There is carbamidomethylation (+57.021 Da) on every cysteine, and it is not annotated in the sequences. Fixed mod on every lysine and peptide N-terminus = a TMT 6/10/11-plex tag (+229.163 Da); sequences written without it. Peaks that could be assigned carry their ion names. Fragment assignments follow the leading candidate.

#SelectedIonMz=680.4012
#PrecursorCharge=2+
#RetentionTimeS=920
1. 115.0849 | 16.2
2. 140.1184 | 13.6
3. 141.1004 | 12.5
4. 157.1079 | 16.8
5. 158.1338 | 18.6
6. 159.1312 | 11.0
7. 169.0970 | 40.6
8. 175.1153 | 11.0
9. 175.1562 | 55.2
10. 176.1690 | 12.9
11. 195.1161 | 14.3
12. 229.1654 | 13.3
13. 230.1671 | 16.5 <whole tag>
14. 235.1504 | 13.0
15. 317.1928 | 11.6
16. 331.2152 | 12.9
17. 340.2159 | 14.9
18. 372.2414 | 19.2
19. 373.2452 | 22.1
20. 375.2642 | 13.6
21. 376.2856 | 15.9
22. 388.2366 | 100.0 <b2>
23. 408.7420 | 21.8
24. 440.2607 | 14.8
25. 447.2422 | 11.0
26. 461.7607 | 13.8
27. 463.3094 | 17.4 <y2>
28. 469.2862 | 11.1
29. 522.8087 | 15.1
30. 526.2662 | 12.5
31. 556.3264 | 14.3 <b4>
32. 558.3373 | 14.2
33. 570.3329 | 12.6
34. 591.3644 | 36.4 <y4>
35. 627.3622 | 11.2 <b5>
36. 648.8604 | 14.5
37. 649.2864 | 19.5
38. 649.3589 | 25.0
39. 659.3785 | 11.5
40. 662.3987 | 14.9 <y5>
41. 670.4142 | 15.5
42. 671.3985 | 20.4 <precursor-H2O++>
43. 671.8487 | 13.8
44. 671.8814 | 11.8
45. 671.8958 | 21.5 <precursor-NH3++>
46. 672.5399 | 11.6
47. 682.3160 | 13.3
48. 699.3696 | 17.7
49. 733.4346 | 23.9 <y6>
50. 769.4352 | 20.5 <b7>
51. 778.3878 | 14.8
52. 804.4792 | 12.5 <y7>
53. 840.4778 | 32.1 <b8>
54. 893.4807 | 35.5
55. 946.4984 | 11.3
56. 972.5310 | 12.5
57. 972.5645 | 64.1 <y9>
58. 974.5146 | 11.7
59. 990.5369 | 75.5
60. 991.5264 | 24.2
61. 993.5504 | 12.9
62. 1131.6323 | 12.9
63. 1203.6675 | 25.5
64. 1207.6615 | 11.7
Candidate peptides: {"SAPAAAAAGSK": "99%"}
Modifications: only the fixed ones
Chemical formula: C53[13C]8H104N14[15N]2O18
Theoretical neutral mass: 1358.7924 Da
Bonds covered: 7 of 10
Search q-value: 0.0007
Precursor neutral mass: 1358.788 Da
Stretches of unproven order: S1-A2, P3-A4, S10-K11

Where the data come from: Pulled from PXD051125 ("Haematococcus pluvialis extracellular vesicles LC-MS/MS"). Sample conditions: organism: Haematococcus pluvialis; material: extracellular vesicles from culture medium; treatment: high light (350 µmol/m2/s) and sodium acetate (45 mM) stress; extract: exosome protein extraction kit, tryptic peptides; method: TMT labelling, HPLC fractionation, LC-MS/MS. Digest: trypsin.